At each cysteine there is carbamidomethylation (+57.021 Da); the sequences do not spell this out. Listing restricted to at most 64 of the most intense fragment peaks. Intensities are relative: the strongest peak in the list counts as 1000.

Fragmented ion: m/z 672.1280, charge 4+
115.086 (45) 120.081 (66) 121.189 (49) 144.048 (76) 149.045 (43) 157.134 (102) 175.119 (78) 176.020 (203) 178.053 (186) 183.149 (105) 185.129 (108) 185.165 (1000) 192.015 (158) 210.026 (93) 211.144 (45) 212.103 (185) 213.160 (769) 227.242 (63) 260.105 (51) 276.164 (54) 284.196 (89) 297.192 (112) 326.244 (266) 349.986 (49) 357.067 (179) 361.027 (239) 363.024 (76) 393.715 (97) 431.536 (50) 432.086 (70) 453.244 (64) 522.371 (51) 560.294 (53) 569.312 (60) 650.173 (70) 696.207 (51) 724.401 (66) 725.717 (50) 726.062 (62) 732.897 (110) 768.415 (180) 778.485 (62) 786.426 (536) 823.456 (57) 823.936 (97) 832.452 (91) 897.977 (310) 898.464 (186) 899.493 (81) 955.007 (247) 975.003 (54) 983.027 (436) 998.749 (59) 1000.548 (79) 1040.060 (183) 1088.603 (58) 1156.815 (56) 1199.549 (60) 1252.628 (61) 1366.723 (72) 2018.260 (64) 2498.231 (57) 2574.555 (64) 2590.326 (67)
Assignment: LVLAGGPLGLMQAVLDHTIPYLHTR
Confidence: 0.99
Modifications: none
Formula: C123H201N33O32S
Theoretical neutral mass: 2684.4836 Da
Matched intensity: 61%
Bonds covered: 16 of 24
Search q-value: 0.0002
Protein: Isovaleryl-CoA dehydrogenase, mitochondrial (IVD, A0ABI7Y7Z3)
Protein positions: 291-315
Measured neutral mass: 2684.483 Da
Assignments: 185.165 = a2; 213.160 = b2; 786.426 = y6; 983.027 = y17²⁺; 897.977 = y15²⁺; 326.244 = b3; 212.103 = internal GGP; 768.415 = y13²⁺; 732.897 = y12²⁺; 185.129 = internal LA; 183.149 = internal PL-CO; 157.134 = internal LA-CO; 823.936 = y14-NH3²⁺; 393.715 = y6²⁺; 832.452 = y14²⁺; 284.196 = internal VLA; 899.493 = y7; 1000.548 = y8; 175.119 = y1; 724.401 = y12-NH3²⁺; 778.485 = b9; 1252.628 = y10; 569.312 = y9²⁺; 823.456 = y14-H2O²⁺; 276.164 = y2; 260.105 = internal MQ; 725.717 = y19³⁺; 211.144 = internal PL

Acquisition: Species: Felis catus. Sample conditions: strain: domestic short hair; material: kidney; health: AA amyloidosis with renal failure; setting: animal shelter. Protein cleavage by trypsin. For these measurements the instrument was Q Exactive and fragmentation was done by HCD.